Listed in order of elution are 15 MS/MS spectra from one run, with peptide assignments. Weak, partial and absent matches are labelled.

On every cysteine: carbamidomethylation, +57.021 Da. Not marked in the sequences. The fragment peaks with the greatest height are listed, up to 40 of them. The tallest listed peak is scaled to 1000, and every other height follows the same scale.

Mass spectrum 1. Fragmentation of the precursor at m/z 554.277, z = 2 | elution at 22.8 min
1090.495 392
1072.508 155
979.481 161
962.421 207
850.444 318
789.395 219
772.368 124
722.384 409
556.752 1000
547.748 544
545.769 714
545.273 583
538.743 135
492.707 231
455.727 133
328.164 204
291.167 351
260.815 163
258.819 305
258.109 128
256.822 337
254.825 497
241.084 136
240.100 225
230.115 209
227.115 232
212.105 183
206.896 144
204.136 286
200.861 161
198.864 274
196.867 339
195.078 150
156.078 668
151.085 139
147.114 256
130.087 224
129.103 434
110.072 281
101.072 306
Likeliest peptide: unassigned

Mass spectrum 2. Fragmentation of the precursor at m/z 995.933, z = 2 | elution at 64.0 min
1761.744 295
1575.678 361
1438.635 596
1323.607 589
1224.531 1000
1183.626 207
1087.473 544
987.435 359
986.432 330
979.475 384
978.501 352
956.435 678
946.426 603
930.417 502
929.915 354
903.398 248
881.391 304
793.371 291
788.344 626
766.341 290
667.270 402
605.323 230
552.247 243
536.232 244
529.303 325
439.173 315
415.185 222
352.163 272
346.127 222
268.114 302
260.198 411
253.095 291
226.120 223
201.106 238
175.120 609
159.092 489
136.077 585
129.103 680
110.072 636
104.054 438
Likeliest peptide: MPWHDVHMYTCGQTAR picked at isotope +1
How sure: firm
Explained intensity: 72%
Protein's organism: Candida albicans
Annotated peaks: 104.05 immonium M, 110.07 immonium H, 136.08 immonium Y, 159.09 immonium W, 175.12 y1+, 201.11 a2+, 253.10 int. HD, 352.16 int. HDV, 415.19 b3+, 439.17 int. WHD, 536.23 int. PWHD, 552.25 b4+, 667.27 b5+, 766.34 b6+, 788.34 y13++, 793.37 y7+, 881.39 y14++, 903.40 b7+, 929.92 y15++, 930.42 y15++ M+1, 956.44 y8+, 986.43 precursor-H2O++, 1087.47 y9+, 1224.53 y10+, 1323.61 y11+, 1438.64 y12+, 1575.68 y13+

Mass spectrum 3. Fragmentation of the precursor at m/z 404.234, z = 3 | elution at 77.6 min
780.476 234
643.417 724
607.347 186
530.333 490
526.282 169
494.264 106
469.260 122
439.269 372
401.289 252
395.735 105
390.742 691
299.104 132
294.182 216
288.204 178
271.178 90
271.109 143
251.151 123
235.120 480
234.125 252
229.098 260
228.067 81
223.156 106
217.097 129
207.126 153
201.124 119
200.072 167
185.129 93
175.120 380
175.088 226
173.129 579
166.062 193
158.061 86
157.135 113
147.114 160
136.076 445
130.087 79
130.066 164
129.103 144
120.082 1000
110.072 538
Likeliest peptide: NFAPHLEIIR picked at isotope +1
How sure: firm
Explained intensity: 59%
Protein's organism: Candida albicans
Annotated peaks: 110.07 immonium H, 120.08 immonium F, 175.12 y1+, 207.13 int. PH-CO, 223.16 int. HL-CO, 234.13 a2+, 235.12 int. PH, 251.15 int. HL, 271.18 y2-NH3+, 288.20 y2+, 390.74 y6++, 401.29 y3+, 439.27 y7++, 530.33 y4+, 643.42 y5+, 780.48 y6+

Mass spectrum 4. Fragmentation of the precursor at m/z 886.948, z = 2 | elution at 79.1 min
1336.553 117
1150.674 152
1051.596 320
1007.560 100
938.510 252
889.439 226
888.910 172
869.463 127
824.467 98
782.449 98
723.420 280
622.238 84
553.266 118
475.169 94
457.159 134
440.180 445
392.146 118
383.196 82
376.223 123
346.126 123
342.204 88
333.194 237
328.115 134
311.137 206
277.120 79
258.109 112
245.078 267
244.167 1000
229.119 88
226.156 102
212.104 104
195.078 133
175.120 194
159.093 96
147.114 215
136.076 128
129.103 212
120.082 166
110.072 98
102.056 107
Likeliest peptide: ETDEFVINTPHIGATK picked at isotope +1
How sure: firm
Explained intensity: 39%
Annotated peaks: 102.06 a1+, 110.07 immonium H, 120.08 immonium F, 129.10 y1-H2O+, 147.11 y1+, 328.12 b3-H2O+, 346.13 b3+, 376.22 y4+, 392.15 int. DEF, 457.16 b4-H2O+, 475.17 b4+, 622.24 b5+, 723.42 y7+, 824.47 y8+, 938.51 y9+, 1051.60 y10+, 1150.67 y11+

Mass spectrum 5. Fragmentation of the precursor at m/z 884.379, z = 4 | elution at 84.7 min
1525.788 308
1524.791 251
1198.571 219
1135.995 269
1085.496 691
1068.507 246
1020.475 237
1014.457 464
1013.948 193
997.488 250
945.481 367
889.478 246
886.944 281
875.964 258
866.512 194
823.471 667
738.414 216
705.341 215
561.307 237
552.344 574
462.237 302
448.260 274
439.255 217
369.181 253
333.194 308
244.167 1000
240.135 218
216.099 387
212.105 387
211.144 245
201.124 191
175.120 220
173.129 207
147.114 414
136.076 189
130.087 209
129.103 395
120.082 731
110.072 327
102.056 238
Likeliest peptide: VTGNGQAFDDEENEDAEFHDTVEHQLNDSNR picked at isotope +2
How sure: speculative
Close rivals: VTGN(deam)GQAFDDEENEDAEFHDTVEHQLNDSNR picked at isotope +1 (speculative); VTGNGQAFDDEEN(deam)EDAEFHDTVEHQLNDSNR picked at isotope +1 (speculative)
Annotated peaks (top candidate): 102.06 immonium E, 110.07 immonium H, 120.08 immonium F, 173.13 a2+, 175.12 y1+, 201.12 b2+, 240.14 b3-H2O+, 1013.95 y17++, 1014.46 y17++ M+1

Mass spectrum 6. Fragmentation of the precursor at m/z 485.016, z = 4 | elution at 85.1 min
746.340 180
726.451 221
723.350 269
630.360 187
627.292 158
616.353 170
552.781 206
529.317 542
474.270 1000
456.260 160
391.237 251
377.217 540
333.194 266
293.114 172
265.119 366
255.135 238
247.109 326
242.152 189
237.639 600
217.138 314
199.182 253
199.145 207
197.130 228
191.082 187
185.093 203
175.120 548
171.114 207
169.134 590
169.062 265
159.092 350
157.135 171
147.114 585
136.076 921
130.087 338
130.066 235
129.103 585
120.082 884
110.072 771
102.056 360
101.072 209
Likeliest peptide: EYIISEHLHAIGVPTTR picked at isotope +1
How sure: good
Explained intensity: 49%
Protein's organism: Candida albicans
Annotated peaks: 102.06 a1+, 110.07 immonium H, 136.08 immonium Y, 169.13 int. VP-CO, 171.11 int. IG, 175.12 y1+, 197.13 int. VP, 237.64 y4++, 242.15 int. AIG, 265.12 a2+, 293.11 b2+, 377.22 y3+, 456.26 y4-H2O+, 474.27 y4+, 552.78 b9-H2O++, 630.36 y6+

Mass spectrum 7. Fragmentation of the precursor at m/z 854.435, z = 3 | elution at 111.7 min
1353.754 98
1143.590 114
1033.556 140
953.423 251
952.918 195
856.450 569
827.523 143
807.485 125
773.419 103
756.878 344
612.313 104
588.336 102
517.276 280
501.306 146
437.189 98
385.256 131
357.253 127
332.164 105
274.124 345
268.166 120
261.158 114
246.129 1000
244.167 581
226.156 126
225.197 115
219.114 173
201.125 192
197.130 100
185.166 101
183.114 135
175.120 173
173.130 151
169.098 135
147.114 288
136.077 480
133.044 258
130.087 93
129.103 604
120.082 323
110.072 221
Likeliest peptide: CLYNLGDATSHNFTNINPAVIPK picked at isotope +2
How sure: tentative
Annotated peaks: 110.07 immonium H, 120.08 immonium F, 129.10 y1-H2O+, 130.09 y1-NH3+, 133.04 a1+, 136.08 immonium Y, 147.11 y1+, 169.10 int. PA, 226.16 y2-H2O+, 244.17 y2+, 246.13 a2+, 268.17 int. PAV, 274.12 b2+, 357.25 y3+, 437.19 b3+, 1143.59 y21++

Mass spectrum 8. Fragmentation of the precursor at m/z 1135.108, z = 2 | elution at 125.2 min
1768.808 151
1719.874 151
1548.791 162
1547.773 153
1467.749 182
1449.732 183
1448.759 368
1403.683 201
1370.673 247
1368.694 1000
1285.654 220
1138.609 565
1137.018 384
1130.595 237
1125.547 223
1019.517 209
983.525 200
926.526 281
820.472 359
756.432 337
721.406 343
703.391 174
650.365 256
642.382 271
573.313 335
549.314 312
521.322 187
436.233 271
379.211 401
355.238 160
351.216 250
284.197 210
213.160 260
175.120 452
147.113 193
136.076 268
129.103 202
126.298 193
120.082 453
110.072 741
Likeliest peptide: VAAHGLTAVYFPDGINGPDLLK picked at isotope +1
How sure: firm
Explained intensity: 60%
Protein's organism: Candida albicans
Annotated peaks: 110.07 immonium H, 120.08 immonium F, 129.10 y1-H2O+, 136.08 immonium Y, 147.11 y1+, 351.22 a4+, 379.21 b4+, 436.23 b5+, 521.32 a6+, 549.31 b6+, 642.38 y6+, 650.37 b7+, 703.39 b8-H2O+, 721.41 b8+, 756.43 y7+, 820.47 b9+, 926.53 y9+, 983.53 b10+, 1130.60 b11+, 1138.61 y11+, 1285.65 y12+, 1448.76 y13+, 1719.87 y16+

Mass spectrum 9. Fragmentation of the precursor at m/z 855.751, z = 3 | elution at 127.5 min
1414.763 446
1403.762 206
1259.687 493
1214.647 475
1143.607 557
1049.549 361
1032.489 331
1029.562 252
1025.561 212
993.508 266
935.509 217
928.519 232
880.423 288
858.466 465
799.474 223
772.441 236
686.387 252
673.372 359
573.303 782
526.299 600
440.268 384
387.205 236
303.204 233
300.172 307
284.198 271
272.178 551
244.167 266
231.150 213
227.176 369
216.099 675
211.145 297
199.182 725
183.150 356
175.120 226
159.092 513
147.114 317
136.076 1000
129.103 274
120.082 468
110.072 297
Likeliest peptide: LPFQTLCGDYTNETNAWIHGVK picked at isotope +1
How sure: good
Explained intensity: 31%
Protein's organism: Candida albicans
Annotated peaks: 110.07 immonium H, 120.08 immonium F, 129.10 y1-H2O+, 136.08 immonium Y, 147.11 y1+, 159.09 immonium W, 183.15 a2+, 211.15 b2+, 303.20 y3+, 440.27 y4+, 1025.56 y9+, 1032.49 b9+

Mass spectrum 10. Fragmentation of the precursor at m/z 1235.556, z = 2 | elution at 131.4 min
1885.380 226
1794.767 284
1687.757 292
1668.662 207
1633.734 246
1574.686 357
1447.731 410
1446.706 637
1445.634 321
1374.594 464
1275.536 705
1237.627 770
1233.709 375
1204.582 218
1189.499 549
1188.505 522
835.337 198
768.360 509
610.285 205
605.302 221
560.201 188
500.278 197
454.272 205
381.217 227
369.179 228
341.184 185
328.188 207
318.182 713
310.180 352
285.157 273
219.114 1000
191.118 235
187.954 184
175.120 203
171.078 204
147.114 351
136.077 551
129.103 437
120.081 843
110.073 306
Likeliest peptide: FAVLDECTSAVSPDMEQFMYK picked at isotope +2
How sure: good
Explained intensity: 51%
Protein's organism: Candida albicans
Annotated peaks: 120.08 immonium F, 129.10 y1-H2O+, 136.08 immonium Y, 147.11 y1+, 191.12 a2+, 219.11 b2+, 310.18 y2+, 318.18 b3+, 328.19 int. VLD, 1188.51 y9+, 1189.50 y9+ M+1, 1275.54 y10+, 1374.59 y11+, 1445.63 y12+, 1633.73 y14+

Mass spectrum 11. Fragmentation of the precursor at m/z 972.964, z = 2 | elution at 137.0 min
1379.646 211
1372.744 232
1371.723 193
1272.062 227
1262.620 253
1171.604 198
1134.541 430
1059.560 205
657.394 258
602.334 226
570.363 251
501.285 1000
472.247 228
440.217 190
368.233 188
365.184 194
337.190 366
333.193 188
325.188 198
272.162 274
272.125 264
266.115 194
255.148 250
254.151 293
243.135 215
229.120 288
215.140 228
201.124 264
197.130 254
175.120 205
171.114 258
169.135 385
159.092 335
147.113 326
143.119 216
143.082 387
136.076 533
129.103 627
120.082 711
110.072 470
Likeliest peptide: VATYMADFEDSLTPAWK
How sure: good
Explained intensity: 43%
Protein's organism: Candida albicans
Annotated peaks: 120.08 immonium F, 129.10 y1-H2O+, 136.08 immonium Y, 143.12 a2+, 147.11 y1+, 159.09 immonium W, 171.11 b2+, 254.15 b3-H2O+, 272.16 b3+, 333.19 y2+, 501.29 y4+, 602.33 y5+, 1379.65 y12+

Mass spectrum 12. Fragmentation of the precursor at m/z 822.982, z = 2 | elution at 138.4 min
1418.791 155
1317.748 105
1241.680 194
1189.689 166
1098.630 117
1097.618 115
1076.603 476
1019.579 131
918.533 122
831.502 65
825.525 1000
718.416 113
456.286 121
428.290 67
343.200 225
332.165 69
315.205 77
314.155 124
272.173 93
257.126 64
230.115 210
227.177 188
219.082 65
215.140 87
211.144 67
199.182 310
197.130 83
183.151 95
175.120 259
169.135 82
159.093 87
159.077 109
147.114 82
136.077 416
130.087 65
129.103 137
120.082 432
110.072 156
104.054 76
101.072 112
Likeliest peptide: IITGALGTSITTILDR
How sure: fair
Annotated peaks: 175.12 y1+, 199.18 a2+, 227.18 b2+, 230.12 int. TGA, 343.20 int. ITGA, 428.29 a5+, 456.29 b5+, 718.42 y6+, 831.50 y7+, 918.53 y8+, 1019.58 y9+, 1076.60 y10+, 1189.69 y11+, 1317.75 y13+, 1418.79 y14+

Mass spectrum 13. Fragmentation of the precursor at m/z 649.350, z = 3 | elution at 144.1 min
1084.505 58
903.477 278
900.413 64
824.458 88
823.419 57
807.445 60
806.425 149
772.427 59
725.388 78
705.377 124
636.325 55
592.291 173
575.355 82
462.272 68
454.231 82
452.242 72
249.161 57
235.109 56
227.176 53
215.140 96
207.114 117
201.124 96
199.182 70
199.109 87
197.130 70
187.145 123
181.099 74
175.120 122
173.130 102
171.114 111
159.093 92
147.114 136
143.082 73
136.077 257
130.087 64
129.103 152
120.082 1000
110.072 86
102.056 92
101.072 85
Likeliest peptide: TPGLADIGVAFPTIGSICR picked at isotope +1
How sure: good
Explained intensity: 61%
Protein's organism: Candida albicans
Annotated peaks: 120.08 immonium F, 171.11 a2+, 173.13 int. SI-CO, 175.12 y1+, 181.10 b2-H2O+, 187.15 int. TI-CO, 197.13 int. TI-H2O, 199.11 b2+, 201.12 int. SI, 215.14 int. TI, 452.24 y8++, 454.23 int. PGLAD, 592.29 y5+, 705.38 y6+, 725.39 b8+, 806.43 y7+, 824.46 b9+, 903.48 y8+

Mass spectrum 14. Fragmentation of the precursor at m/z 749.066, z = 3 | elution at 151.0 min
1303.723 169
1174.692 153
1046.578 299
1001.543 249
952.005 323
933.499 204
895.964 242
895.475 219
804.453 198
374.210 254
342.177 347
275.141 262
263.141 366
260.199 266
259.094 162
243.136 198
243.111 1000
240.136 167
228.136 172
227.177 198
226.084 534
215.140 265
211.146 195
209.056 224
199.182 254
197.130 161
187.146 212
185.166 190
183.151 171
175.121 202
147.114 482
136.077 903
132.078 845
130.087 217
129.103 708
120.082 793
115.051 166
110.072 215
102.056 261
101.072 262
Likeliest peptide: NQVLEEEVEKLETSLNEIK picked at isotope +1
How sure: good
Explained intensity: 43%
Protein's organism: Candida albicans
Annotated peaks: 101.07 immonium Q, 102.06 immonium E, 129.10 y1-H2O+, 130.09 y1-NH3+, 147.11 y1+, 226.08 b2-NH3+, 243.11 b2+, 260.20 y2+, 342.18 b3+, 804.45 y7+, 933.50 y8+, 952.01 y16++, 1001.54 y17++, 1046.58 y9+, 1303.72 y11+

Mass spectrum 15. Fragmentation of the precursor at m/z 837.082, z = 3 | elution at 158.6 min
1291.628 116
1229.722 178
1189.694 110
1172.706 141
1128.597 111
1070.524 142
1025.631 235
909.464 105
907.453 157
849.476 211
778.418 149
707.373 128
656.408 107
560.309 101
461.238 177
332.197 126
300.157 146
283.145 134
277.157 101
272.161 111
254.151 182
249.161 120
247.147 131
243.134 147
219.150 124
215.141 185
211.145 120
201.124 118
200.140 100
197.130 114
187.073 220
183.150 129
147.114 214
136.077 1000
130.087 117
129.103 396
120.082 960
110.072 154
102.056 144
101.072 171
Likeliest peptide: KIDSLVGESAQYFYEAFVEQGK picked at isotope +1
How sure: good
Explained intensity: 64%
Protein's organism: Candida albicans
Annotated peaks: 101.07 immonium Q, 102.06 immonium E, 120.08 immonium F, 129.10 y1-H2O+, 130.09 y1-NH3+, 136.08 immonium Y, 147.11 y1+, 187.07 int. GE, 201.12 int. SL, 219.15 int. FV-CO, 247.15 int. FV, 332.20 y3+, 461.24 y4+, 560.31 y5+, 656.41 b6+, 707.37 y6+, 778.42 y7+, 907.45 y8+, 1070.52 y9+, 1128.60 b11+, 1291.63 b12+

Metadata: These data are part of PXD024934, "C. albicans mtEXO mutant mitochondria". This sample is of Candida albicans origin. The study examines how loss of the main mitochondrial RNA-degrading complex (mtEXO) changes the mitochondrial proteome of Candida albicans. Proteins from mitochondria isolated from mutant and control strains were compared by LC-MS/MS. Digested with trypsin. Spectra were acquired by HCD fragmentation; the instrument was LTQ Orbitrap Elite.